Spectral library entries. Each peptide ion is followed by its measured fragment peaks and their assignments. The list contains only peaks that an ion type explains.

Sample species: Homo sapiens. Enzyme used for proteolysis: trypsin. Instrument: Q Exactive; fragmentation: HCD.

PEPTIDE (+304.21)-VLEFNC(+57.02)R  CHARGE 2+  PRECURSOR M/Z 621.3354
112.087|0.29 <immonium R-NH3>
120.081|0.75 <immonium F>
158.092|0.33 <y1-NH3>
175.119|1.00 <y1>
243.134|0.30 <LE internal>
262.118|0.15 <FN internal>
275.081|0.17 <NC(+57.02) internal>
305.214|0.39 <cleaved tag>
318.123|0.54 <y2-NH3>
335.149|0.27 <y2>
376.288|0.40 <a1>
404.283|0.82 <b1>
432.166|0.46 <y3-NH3>
449.193|0.16 <y3>
517.367|0.43 <b2>
579.234|0.21 <y4-NH3>
596.261|0.98 <y4>
646.409|0.65 <b3>
725.303|0.17 <y5>
793.478|0.15 <b4>
838.387|0.32 <y6>
How sure: very strong

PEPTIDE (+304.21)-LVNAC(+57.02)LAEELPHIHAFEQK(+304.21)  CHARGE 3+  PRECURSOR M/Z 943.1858
110.072|0.60 <immonium H>
201.087|0.21 <AE internal>
207.124|0.54 <PH-CO internal>
209.103|0.20 <HA internal>
235.119|0.94 <PH internal>
305.214|0.56 <cleaved tag>
348.203|0.26 <LPH internal>
390.303|0.38 <a1>
418.298|1.00 <b1>
451.320|0.71 <y1>
517.367|0.55 <b2>
579.378|0.36 <y2>
631.409|0.51 <b3>
702.447|0.55 <b4>
705.894|0.24 <y9 2+>
708.420|0.30 <y3>
826.444|0.21 <b12 2+>
855.489|0.58 <y4>
862.477|0.72 <b5>
926.526|0.62 <y5>
975.562|0.45 <b6>
1046.598|0.38 <b7>
1063.586|0.78 <y6>
1175.643|0.29 <b8>
1304.683|0.49 <b9>
1410.783|0.32 <y9>
1417.767|0.34 <b10>
How sure: very strong